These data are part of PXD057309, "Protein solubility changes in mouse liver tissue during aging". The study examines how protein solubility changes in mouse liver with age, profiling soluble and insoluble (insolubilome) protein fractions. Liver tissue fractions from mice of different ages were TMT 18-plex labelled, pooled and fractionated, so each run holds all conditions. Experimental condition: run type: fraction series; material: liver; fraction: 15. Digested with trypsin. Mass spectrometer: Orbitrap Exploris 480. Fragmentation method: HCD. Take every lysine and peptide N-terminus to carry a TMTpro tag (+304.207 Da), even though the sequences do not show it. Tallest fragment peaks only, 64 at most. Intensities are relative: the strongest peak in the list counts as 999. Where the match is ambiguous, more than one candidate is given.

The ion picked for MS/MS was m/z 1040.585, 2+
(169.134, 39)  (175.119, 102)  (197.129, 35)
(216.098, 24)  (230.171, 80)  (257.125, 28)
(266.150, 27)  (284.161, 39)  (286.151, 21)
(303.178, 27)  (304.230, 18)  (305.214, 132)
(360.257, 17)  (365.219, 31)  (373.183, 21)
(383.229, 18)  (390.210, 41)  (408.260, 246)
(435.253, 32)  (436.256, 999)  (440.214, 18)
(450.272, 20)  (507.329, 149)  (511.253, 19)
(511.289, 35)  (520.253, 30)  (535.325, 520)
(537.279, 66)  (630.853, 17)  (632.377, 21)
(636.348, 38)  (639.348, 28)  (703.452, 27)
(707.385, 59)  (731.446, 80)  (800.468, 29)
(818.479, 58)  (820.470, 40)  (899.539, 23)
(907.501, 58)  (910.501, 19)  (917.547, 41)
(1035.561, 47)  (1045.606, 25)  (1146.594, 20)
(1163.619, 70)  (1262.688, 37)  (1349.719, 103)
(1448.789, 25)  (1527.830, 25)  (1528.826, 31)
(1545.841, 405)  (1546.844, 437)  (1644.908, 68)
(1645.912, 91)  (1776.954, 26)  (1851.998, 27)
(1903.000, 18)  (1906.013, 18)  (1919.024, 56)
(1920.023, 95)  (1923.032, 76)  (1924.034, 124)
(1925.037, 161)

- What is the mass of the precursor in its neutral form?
  Applying (m/z − 1.00728) × 2 yields 2079.155 Da.

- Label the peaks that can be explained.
  internal-VP-CO 169.13
y1 175.12
internal-VP 197.13
internal-QS 216.10
internal-QQ 257.13
internal-PVS-H2O 266.15
internal-PVS 284.16
y2-NH3 286.15
y2 303.18
cleaved tag 305.21
y3-NH3 373.18
internal-VPVS 383.23
y3 390.21
a1 408.26
b1 436.26
a2 507.33
internal-PVSVQ 511.29
y4-NH3 520.25
b2 535.33
y4 537.28
b3 632.38
y5 636.35
internal-PVSVQQ 639.35
a4 703.45
y6 707.39
b4 731.45
b5-H2O 800.47
b5 818.48
y7 820.47
b6-H2O 899.54
y8 907.50
b6 917.55
y9 1035.56
b7 1045.61
y10-NH3 1146.59
y10 1163.62
y11 1262.69
y12 1349.72
y13 1448.79
y14-H2O 1527.83
y14-NH3 1528.83
y14 1545.84
y14 13C 1546.84
y15 1644.91
y15 13C 1645.91

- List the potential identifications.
  MVPVSVQQSLAVFSQR (99%)

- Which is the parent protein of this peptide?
  Programmed cell death 6-interacting protein (Pdcd6ip, Q9WU78), residues 358 to 373.